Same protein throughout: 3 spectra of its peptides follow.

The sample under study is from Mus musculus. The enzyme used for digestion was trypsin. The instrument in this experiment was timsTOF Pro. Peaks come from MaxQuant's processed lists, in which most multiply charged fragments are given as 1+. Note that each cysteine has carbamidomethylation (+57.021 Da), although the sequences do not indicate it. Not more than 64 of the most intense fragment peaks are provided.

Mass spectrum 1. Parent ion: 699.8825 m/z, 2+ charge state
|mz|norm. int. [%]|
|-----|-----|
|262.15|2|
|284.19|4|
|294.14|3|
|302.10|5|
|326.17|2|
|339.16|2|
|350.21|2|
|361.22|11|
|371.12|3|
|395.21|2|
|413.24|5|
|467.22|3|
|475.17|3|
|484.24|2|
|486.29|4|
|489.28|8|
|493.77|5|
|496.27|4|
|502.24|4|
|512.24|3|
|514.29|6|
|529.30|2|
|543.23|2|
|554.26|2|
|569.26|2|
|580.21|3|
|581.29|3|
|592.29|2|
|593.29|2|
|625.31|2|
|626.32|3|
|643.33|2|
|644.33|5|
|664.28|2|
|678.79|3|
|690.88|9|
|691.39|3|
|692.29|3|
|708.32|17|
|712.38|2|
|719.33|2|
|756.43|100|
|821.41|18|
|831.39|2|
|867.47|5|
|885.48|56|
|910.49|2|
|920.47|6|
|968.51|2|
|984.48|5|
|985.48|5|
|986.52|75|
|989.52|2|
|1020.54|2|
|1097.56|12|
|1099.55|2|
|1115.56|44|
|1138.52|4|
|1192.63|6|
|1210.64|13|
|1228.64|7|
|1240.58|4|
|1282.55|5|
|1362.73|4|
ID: GLIETEGPLQVSR 99%
Annotation: 262.15: y2 | 284.19: b3 | 350.21: y6++ | 361.22: y3 | 413.24: b4 | 486.29: a5 | 489.28: y4 | 493.77: y9++ | 496.27: b5-H2O | 514.29: b5 | 625.31: b6-H2O | 643.33: b6 | 690.88: precursor-H2O++ | 756.43: y7 | 867.47: y8-H2O | 885.48: y8 | 910.49: b9 | 968.51: y9-H2O | 986.52: y9 | 1020.54: b10-H2O | 1097.56: y10-H2O | 1115.56: y10 | 1210.64: y11-H2O | 1228.64: y11

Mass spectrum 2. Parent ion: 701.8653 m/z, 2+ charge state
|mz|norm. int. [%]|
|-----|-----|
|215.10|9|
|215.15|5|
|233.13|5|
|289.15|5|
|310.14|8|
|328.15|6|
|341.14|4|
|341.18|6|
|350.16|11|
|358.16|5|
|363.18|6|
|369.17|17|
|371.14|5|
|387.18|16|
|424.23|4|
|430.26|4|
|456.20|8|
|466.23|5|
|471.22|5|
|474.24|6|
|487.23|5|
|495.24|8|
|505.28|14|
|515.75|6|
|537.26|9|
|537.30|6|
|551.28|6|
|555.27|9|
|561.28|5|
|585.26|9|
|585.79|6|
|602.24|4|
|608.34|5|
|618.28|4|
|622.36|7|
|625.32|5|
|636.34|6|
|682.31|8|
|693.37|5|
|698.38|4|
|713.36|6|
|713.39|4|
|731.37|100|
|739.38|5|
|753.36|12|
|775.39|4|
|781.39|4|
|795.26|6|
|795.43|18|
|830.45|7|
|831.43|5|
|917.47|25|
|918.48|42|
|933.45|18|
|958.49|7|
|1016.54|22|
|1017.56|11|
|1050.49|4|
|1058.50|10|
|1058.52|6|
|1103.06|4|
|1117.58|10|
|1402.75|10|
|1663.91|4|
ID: VDATVSVPETWAK 99%
Annotation: 215.10: b2 | 310.14: int. PET-H2O | 328.15: int. PET | 369.17: b4-H2O | 387.18: b4 | 505.28: y4 | 555.27: b6-H2O | 585.26: int. PETWA | 713.36: y6-H2O | 731.37: y6 | 830.45: y7 | 917.47: y8 | 1016.54: y9 | 1117.58: y10

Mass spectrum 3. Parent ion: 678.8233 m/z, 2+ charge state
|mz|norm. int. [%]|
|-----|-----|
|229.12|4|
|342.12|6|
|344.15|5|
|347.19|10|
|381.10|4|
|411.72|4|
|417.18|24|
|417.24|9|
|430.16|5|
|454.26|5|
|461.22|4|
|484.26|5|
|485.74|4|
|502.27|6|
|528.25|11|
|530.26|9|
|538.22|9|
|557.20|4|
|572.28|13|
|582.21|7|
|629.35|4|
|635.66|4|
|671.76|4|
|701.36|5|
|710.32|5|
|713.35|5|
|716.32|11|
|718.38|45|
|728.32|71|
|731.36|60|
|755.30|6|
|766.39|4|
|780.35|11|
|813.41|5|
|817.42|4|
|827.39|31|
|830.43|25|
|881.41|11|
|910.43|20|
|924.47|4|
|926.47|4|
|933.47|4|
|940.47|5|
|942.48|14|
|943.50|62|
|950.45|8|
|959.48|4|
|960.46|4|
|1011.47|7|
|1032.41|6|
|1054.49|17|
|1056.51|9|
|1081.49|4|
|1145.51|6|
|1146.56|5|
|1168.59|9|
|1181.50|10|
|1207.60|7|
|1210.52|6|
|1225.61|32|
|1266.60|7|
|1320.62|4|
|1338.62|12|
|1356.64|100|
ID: MGIDLVHDEAEK 99%
Annotation: 347.19: y3 | 417.18: b4 | 502.27: a5 | 528.25: y9++ | 530.26: b5 | 710.32: y6-H2O | 728.32: y6 | 766.39: b7 | 827.39: y7 | 881.41: b8 | 940.47: y8 | 1081.49: b10 | 1168.59: y10 | 1207.60: y11-H2O | 1210.52: b11 | 1225.61: y11 | 1356.64: precursor

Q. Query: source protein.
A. Tektin-3 (Tekt3, Q6X6Z7).

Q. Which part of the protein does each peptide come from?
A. GLIETEGPLQVSR (184-196), MGIDLVHDEAEK (206-217), VDATVSVPETWAK (290-302).

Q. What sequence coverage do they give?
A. The peptides include 38 of the 490 residues of the protein (8%).